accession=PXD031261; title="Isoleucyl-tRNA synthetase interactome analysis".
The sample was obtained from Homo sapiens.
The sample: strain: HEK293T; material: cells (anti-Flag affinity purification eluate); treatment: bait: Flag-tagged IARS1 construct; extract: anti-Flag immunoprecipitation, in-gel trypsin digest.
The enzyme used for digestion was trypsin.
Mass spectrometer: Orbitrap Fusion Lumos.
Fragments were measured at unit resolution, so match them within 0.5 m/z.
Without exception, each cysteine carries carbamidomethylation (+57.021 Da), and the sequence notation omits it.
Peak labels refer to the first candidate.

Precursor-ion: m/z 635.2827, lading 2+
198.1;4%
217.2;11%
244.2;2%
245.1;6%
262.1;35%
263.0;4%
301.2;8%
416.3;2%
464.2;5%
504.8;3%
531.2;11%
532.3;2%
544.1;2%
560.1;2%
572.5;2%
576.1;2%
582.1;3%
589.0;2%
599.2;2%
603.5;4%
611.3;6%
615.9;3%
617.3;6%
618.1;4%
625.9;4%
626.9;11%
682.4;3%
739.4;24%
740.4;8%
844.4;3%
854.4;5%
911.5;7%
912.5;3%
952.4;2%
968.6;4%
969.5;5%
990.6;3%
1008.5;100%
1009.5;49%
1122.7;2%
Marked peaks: 301.2 y3+ +GPK, 464.2 y4+ +Y, 611.3 y5+ +F, 682.4 y6+ +A, 739.4 y7+ +G, 854.4 y8+ +D, 911.5 y9+ +G, 1008.5 y10+ +P, 504.8 y10++, 1122.7 y11+ +N, 262.1 b2+ +M[Oxidation]N, 416.3 b4+ +PG, 531.2 b5+ +D, 969.5 b9+, 990.6 y10-H2O+, 245.1 b2-NH3+, 952.4 b9-NH3+, 532.3 b5+ isotope, 740.4 y7+ isotope, 912.5 y9+ isotope, 1009.5 y10+ isotope
Suggested sequence: M[Oxidation]NPGDGAFYGPK (99%)
Modifications: oxidation on M1; Formula: C56H80N14O18S; Theoretical neutral mass: 1268.5496 Da; Error: +1.0 ppm; Matched intensity: 79%; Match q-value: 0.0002; From protein: Threonine--tRNA ligase 2, cytoplasmic (TARS3, A2RTX5); Position in protein: 611-622; Taxon: Homo sapiens; Neutral mass: 1268.551 Da; Stretches of unproven order: G10-K12